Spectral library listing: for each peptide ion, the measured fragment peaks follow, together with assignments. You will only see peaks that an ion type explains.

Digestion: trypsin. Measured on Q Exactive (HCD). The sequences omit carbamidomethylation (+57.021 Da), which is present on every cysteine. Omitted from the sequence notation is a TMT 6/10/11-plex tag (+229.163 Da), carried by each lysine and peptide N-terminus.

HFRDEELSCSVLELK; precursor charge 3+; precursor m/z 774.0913
110.073  0.06 = H immonium
120.082  0.07 = F immonium
133.044  0.12 = C(cam) immonium
215.141  0.09 = internal-EL-CO
230.172  1.00 = intact tag
243.136  0.10 = internal-EL
248.072  0.08 = internal-SC
339.238  0.06 = a1
367.233  0.20 = b1
376.279  0.87 = y1
384.708  0.07 = b4-NH3 2+
393.220  0.25 = b4 2+
457.742  0.13 = b5 2+
489.365  0.88 = y2
513.751  0.22 = b6-NH3 2+
522.264  0.40 = b6 2+
578.807  0.15 = b7 2+
600.397  0.14 = y3-H2O
613.318  0.10 = b8-H2O 2+
618.408  0.81 = y3
622.323  0.18 = b8 2+
693.333  0.09 = b9-H2O 2+
702.339  0.32 = b9 2+
731.493  0.80 = y4
736.850  0.40 = b10-H2O 2+
745.855  0.49 = b10 2+
768.415  0.10 = y11 2+
785.431  0.08 = b4
786.379  0.10 = b11-H2O 2+
786.885  0.12 = b11-H2O 2+ isotope
795.390  0.25 = b11 2+
830.562  0.17 = y5
851.932  0.12 = b12 2+
914.476  0.06 = b5
916.455  0.13 = b13 2+
917.594  0.16 = y6
1026.495  0.16 = b6-NH3
1043.519  0.10 = b6
1139.583  0.06 = b7-NH3
1164.660  0.06 = y8
Estimated confidence: confident

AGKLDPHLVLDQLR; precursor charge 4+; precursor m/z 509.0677
101.072  0.03 = Q immonium
110.073  0.49 = H immonium
158.094  0.07 = y1-NH3
175.121  0.18 = y1
230.172  0.27 = intact tag
301.210  0.08 = b1
348.206  0.04 = internal-PHL
357.181  0.04 = internal-LDQ
358.251  0.07 = b3 2+
398.255  0.03 = y3-H2O
414.793  0.07 = b4 2+
416.266  0.21 = y3
472.307  1.00 = b5 2+
497.302  0.09 = y8 2+
520.834  0.13 = b6 2+
521.337  0.14 = b6 2+ isotope
531.292  0.03 = y4
643.404  0.03 = internal-GKLD
644.380  0.13 = y5
743.449  0.27 = y6
856.534  0.31 = y7
Estimated confidence: confident

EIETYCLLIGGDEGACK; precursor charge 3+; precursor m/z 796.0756
136.077  0.21 = Y immonium
230.173  0.58 = intact tag
376.280  1.00 = y1
536.312  0.13 = y2
601.345  0.17 = b3
607.350  0.13 = y3
664.369  0.13 = y4
702.396  0.25 = b4
1022.482  0.12 = y8
1025.485  0.18 = b6
1138.580  0.13 = b7
Estimated confidence: probable